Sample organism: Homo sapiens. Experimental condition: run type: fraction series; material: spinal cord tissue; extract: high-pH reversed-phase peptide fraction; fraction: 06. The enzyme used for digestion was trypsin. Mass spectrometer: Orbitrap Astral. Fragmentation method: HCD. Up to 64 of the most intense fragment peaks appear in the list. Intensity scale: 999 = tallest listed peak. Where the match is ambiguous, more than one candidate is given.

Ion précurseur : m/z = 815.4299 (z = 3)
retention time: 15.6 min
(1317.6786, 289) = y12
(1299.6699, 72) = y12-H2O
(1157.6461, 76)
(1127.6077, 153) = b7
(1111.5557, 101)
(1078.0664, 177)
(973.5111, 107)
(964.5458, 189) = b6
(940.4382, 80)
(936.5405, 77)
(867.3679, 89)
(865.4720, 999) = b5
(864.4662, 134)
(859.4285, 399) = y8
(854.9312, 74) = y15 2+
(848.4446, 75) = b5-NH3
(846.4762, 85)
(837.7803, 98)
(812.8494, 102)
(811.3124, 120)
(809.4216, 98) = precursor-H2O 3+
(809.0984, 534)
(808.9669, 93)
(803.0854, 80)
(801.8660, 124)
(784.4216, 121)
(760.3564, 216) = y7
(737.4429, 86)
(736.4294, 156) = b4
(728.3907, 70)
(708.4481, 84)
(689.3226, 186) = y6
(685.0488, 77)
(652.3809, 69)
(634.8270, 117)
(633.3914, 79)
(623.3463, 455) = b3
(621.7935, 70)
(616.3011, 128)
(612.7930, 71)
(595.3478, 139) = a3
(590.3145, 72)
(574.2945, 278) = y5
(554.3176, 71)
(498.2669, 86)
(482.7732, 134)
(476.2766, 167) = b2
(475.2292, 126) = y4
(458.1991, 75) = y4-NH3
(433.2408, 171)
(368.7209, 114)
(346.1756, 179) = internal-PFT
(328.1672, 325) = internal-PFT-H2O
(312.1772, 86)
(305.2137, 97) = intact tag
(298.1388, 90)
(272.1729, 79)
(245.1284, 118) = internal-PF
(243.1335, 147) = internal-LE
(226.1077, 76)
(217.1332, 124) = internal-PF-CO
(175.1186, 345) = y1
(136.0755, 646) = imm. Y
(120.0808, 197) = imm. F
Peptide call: (+304.21)-NGFLEVYPFTLVADVNADR (99%)
PTMs: a TMTpro tag on the N-terminus
Monoisotopic mass: 2443.2708 Da
Precursor error: -1.2 ppm
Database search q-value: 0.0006
Protein match: Gamma-interferon-inducible protein 16 (IFI16, Q16666)
Protein positions: 639-657
Protein's organism: Homo sapiens
Observed mass: 2443.268 Da